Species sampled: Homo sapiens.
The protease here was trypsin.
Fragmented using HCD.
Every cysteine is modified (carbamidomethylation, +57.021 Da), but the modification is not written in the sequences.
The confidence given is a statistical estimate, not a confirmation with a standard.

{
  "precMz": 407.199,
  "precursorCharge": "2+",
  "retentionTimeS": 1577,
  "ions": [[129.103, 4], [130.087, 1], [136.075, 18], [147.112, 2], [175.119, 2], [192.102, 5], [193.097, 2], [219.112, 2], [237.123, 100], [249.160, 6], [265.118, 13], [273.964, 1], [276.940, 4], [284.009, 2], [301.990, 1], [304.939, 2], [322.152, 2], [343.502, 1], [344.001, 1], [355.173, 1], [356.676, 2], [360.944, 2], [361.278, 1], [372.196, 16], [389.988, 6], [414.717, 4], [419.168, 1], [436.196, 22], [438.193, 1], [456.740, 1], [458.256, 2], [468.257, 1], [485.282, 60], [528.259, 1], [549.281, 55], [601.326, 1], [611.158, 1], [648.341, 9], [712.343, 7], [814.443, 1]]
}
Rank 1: TYINM(+15.99)R
Match probability: 0.99
Molecular formula: C34H56N10O11S; Monoisotopic mass: 812.3851 Da; Protein's organism: Homo sapiens
Fragment assignments: 175.119 = y1, 322.152 = y2, 436.196 = y3, 549.281 = y4, 712.343 = y5, 356.676 = y5^2, 265.118 = b2, 372.196 = y3-64, 419.168 = y3-17, 485.282 = y4-64, 648.341 = y5-64, 237.123 = a2, 136.075 = imm. Y